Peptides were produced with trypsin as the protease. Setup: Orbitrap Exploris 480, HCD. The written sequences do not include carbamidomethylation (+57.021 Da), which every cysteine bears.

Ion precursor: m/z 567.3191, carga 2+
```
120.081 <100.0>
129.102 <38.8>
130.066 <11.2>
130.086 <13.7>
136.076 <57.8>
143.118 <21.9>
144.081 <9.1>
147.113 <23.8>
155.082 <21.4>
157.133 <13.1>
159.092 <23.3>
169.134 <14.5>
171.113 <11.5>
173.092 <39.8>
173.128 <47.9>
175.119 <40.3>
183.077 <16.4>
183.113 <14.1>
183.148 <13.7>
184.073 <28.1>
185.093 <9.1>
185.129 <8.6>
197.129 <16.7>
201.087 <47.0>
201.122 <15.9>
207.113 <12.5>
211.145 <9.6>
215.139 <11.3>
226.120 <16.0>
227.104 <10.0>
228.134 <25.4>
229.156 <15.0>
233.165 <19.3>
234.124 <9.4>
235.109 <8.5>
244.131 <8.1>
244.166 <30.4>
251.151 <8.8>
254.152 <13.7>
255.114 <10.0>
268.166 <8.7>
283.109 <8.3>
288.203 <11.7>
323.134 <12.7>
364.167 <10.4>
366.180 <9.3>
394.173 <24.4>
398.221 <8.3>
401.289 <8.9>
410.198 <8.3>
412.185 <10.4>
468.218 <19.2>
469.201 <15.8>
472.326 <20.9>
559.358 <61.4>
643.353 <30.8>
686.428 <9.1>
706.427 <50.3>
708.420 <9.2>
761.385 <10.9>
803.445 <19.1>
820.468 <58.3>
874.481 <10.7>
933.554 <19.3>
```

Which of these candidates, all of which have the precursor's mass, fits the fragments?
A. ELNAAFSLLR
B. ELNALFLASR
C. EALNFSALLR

Choice C, EALNFSALLR.

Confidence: very strong
Peak assignments:
y1	175.12
y2	288.20
y3	401.29
y4	472.33
y5	559.36
y6	706.43
y7	820.47
y8	933.55
b2	201.09
y7-NH3	803.45
b2-H2O	183.08
a2	173.09
imm. F	120.08